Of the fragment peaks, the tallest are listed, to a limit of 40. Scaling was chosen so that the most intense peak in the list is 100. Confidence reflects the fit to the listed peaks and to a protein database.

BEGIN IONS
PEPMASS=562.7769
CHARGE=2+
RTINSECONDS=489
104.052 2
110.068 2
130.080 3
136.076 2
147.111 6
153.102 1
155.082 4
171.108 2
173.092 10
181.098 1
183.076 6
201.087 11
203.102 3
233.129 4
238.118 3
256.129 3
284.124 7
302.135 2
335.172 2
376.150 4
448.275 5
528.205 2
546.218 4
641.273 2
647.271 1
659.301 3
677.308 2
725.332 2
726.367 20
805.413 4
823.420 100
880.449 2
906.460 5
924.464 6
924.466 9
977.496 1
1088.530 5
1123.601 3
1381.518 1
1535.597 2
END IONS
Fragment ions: {"147.111": "y1 +K", "448.275": "y4 +STI", "726.367": "y6 +YD", "823.420": "y7 +P", "924.466": "y8 +T", "201.087": "b2 +EA", "302.135": "b3 +T", "805.413": "y7-18", "906.460": "y8-18", "977.496": "y9-18", "183.076": "b2-18", "284.124": "b3-18", "173.092": "a2", "376.150": "internal PYD", "136.076": "imm(Y)"}
Peptide call: EATPYDSTIK (very strong)
Modified residues: none | Formula: C49H77N11O19 | Monoisotopic mass: 1123.5397 Da | Precursor error: -0.4 ppm | Share of listed intensity explained: 75% | Order not fixed by the main ion series: E1-A2, Y5-D6, S7-I9

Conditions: The digestion used trypsin.